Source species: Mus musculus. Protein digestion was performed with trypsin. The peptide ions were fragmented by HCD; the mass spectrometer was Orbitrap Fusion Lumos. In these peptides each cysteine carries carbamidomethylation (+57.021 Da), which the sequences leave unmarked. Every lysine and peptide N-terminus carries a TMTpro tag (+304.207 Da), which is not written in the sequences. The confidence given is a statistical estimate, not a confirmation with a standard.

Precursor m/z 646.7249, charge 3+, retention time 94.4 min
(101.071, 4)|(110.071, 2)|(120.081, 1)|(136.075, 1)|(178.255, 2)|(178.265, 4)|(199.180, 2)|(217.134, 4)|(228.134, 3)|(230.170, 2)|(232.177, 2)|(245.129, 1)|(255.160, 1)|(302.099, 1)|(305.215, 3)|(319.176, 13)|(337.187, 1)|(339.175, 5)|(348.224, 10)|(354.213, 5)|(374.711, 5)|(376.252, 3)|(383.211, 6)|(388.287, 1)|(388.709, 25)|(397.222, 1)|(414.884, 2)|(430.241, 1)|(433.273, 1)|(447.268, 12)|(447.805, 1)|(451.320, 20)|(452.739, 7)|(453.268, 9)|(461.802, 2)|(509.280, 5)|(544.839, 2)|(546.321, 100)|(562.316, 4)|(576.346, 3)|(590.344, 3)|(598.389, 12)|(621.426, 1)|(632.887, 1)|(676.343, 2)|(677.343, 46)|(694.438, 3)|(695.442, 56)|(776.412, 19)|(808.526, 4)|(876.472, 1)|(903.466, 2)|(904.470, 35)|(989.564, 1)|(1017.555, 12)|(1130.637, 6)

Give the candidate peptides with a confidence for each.
AGEDVQLLIPFK
P(correct): 0.99

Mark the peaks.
{"Imm-Q": 101.071, "Imm-F": 120.081, "internal PF-CO": 217.134, "internal VQ": 228.134, "internal PF": 245.129, "internal GED": 302.099, "intact tag": 305.215, "y(3)^2+": 348.224, "b(1)": 376.252, "b(2)": 433.273, "y(1)": 451.320, "b(3)": 562.316, "y(2)": 598.389, "b(4)": 677.343, "y(3)": 695.442, "b(5)": 776.412, "y(4)": 808.526, "a(6)": 876.472, "b(6)": 904.470, "a(7)": 989.564, "b(7)": 1017.555, "b(8)": 1130.637}

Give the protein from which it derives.
Titin (Ttn, A2ASS6), residues 29074 to 29085.

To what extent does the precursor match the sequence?
Taking 646.7234 as the calculated m/z, the error equals +2.4 ppm.

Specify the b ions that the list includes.
b1, b2, b3, b4, b5, b6, b7 and b8.

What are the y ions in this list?
y1, y2, y3 and y4.